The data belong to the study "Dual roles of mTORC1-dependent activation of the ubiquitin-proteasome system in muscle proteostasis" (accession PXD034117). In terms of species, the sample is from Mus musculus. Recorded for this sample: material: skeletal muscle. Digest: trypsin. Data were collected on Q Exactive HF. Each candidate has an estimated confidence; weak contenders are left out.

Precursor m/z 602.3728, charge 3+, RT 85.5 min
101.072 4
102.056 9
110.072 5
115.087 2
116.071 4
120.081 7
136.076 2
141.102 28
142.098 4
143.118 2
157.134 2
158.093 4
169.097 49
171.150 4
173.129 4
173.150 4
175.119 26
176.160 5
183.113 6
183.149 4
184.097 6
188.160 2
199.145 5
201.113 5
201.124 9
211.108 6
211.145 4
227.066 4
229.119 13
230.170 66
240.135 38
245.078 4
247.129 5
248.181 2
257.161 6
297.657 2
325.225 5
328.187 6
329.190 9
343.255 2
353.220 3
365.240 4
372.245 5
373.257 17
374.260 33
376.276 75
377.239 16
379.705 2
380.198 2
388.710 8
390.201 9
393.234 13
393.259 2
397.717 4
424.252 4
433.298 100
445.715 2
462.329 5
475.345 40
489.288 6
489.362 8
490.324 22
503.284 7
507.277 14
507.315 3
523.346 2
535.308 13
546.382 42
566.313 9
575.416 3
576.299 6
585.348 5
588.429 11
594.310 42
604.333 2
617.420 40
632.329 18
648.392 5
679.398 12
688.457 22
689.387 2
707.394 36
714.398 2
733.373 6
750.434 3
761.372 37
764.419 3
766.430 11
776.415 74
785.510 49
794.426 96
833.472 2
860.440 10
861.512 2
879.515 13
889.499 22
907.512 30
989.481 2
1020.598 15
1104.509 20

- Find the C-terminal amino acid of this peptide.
  It is lysine (K).

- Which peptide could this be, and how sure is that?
  [TMT6plex]-YNSLSILPAALGK[TMT6plex]
P(correct): 0.99
Competing matches: nothing close

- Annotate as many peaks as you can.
  136.08 -> immonium Y; 141.10 -> internal PA-CO; 169.10 -> internal PA; 173.13 -> internal SL-CO; 183.11 -> internal SL-H2O; 183.15 -> internal LP-CO; 201.12 -> internal SL; 211.15 -> internal LP; 230.17 -> tag ion; 240.14 -> internal PAA; 353.22 -> internal LPAA; 365.24 -> a1; 376.28 -> y1; 393.23 -> b1; 393.26 -> y6++; 433.30 -> y2; 507.28 -> b2; 546.38 -> y3; 566.31 -> a3; 576.30 -> b3-H2O; 594.31 -> b3; 617.42 -> y4; 679.40 -> a4; 688.46 -> y5; 689.39 -> b4-H2O; 707.39 -> b4; 766.43 -> a5; 776.42 -> b5-H2O; 785.51 -> y6; 794.43 -> b5; 879.52 -> a6; 889.50 -> b6-H2O; 907.51 -> b6; 1020.60 -> b7

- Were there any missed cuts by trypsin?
  No missed cleavages.

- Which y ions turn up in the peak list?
  y1, y2, y3, y4, y5 and y6.